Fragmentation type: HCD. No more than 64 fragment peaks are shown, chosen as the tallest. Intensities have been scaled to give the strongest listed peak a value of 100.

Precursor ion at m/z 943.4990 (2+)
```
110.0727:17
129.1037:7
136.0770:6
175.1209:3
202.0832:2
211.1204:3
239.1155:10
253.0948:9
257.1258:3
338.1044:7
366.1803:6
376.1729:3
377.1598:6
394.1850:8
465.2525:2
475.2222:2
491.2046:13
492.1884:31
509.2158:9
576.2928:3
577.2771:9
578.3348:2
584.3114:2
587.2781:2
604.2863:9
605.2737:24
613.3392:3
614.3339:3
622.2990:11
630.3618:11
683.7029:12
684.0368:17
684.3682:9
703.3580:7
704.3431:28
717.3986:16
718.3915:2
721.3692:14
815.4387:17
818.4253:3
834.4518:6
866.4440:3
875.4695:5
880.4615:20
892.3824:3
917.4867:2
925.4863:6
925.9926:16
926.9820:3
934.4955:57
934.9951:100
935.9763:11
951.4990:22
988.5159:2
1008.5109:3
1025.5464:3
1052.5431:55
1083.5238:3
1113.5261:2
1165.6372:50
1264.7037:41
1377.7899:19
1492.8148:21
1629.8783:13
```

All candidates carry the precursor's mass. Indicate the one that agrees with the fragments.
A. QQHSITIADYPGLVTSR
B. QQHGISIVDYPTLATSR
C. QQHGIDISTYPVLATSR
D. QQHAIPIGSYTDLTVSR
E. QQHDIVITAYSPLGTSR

It's E: QQHDIVITAYSPLGTSR. Series b and y, matched ions: 6 for A, 7 for B, 7 for C, 6 for D and 18 for E.

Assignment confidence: 0.99
Peak labels: 934.9951 is prec-NH3(2+), 934.4955 is prec-H2O(2+), 1052.5431 is y10, 1165.6372 is y11, 1264.7037 is y12, 492.1884 is b4-NH3, 704.3431 is b6-NH3, 605.2737 is b5-NH3, 951.4990 is y9, 1492.8148 is y14, 880.4615 is y8, 1377.7899 is y13, 110.0727 is Imm-H, 815.4387 is y15(2+), 717.3986 is y7, 721.3692 is b6, 491.2046 is b4-H2O, 1629.8783 is y15, 622.2990 is b5, 630.3618 is y6, 239.1155 is b2-H2O, 253.0948 is int HD, 509.2158 is b4, 604.2863 is b5-H2O, 394.1850 is b3, 703.3580 is b6-H2O, 366.1803 is int HDI, 377.1598 is b3-NH3, 136.0770 is Imm-Y, 834.4518 is b7, 613.3392 is y6-NH3, 376.1729 is b3-H2O, 175.1209 is y1, 257.1258 is b2, 917.4867 is b8-H2O, 465.2525 is int HDIV